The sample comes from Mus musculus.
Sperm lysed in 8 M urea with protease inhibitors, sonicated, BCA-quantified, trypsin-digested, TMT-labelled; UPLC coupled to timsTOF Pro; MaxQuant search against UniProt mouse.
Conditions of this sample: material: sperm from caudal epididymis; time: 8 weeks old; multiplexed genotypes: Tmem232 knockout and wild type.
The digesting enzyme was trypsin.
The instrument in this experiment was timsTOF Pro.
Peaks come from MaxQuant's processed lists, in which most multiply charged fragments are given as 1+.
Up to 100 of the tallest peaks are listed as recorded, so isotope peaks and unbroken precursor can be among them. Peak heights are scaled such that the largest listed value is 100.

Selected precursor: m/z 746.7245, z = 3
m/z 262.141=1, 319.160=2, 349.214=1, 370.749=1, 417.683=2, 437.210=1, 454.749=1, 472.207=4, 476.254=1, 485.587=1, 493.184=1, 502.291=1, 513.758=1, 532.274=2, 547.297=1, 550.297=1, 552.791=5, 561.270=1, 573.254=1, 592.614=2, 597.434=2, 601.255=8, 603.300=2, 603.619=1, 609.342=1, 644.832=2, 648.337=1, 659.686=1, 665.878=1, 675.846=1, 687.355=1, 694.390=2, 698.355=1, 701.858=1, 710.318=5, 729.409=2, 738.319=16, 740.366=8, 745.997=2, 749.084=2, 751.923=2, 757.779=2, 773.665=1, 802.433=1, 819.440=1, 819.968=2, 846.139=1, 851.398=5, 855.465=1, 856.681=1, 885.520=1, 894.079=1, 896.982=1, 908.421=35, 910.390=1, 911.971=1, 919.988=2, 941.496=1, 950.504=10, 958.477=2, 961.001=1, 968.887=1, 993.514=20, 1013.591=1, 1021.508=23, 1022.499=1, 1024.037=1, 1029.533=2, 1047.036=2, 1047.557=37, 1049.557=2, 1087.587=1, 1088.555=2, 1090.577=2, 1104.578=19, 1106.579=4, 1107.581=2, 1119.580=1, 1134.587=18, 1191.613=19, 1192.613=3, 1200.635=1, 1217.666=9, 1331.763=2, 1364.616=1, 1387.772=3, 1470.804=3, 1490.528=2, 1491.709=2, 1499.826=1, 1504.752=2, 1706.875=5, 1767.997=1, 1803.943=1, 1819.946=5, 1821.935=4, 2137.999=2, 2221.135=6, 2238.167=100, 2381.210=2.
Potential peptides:
1. RAEDEHLGILGPPIHANVGDK - almost certain
Modified residues: none
Elemental formula: C97H156N30O31
Mass error: -1.6 ppm
Explained intensity: 78%
Bonds covered: 15 of 20
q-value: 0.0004
Observed mass: 2237.152 Da
Fragment assignments: 262.14 = y(2); 319.16 = y(3); 417.68 = b(7)-NH3++; 472.21 = b(4); 532.27 = y(5); 552.79 = y(11)++; 601.26 = b(5); 603.30 = y(6); 609.34 = y(12)++; 644.83 = b(12)++; 665.88 = y(13)++; 694.39 = y(14)++; 710.32 = a(6); 738.32 = b(6); 740.37 = y(7); 851.40 = b(7); 908.42 = b(8); 941.50 = y(18)++; 950.50 = y(9); 993.51 = a(9); 1021.51 = b(9); 1029.53 = y(10)-H2O; 1047.56 = y(10); 1104.58 = y(11); 1119.58 = parent++; 1134.59 = b(10); 1191.61 = b(11); 1192.61 = b(11) iso1; 1200.64 = y(12)-NH3; 1217.67 = y(12); 1387.77 = y(14); 1706.88 = b(16); 1803.94 = b(17)-NH3; 2238.17 = parent